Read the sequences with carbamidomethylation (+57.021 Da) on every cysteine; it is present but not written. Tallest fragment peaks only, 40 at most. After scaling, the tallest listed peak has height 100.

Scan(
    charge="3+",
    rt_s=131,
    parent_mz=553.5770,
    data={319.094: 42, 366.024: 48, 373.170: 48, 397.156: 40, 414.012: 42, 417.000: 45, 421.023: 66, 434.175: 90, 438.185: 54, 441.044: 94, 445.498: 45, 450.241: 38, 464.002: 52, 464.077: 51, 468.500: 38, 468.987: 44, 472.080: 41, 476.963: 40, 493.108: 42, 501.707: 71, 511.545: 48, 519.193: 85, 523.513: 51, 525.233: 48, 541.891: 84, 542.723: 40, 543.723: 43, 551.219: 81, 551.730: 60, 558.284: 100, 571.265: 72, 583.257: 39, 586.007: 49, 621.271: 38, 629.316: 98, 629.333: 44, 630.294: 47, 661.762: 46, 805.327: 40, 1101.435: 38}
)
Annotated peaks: {"y5+": 558.284, "y6+": 629.333, "b4+": 519.193, "b7++": 434.175, "b9+": 1101.435, "b9++": 551.219, "y3-NH3+": 373.170, "y11-H2O++": 630.294, "b9-NH3++": 542.723, "int PHNYA": 583.257}
Best match: HEDHPHNYAPANEK
Confidence: 0.90
Next best: nothing close
Modifications: none
Chemical formula: C71H99N23O24
Theoretical neutral mass: 1657.7233 Da
Intensity explained: 28%
Backbone bonds with an ion: 4 of 13
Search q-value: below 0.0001
Precursor neutral mass: 1657.709 Da
Stretches of unproven order: H1-H4, P5-N7, P10-K14

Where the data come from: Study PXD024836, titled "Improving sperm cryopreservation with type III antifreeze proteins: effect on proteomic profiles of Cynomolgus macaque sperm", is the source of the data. Sample conditions: organism: Macaca fascicularis; material: sperm. Digestion of the proteins employed trypsin. Spectra were acquired on timsTOF Pro.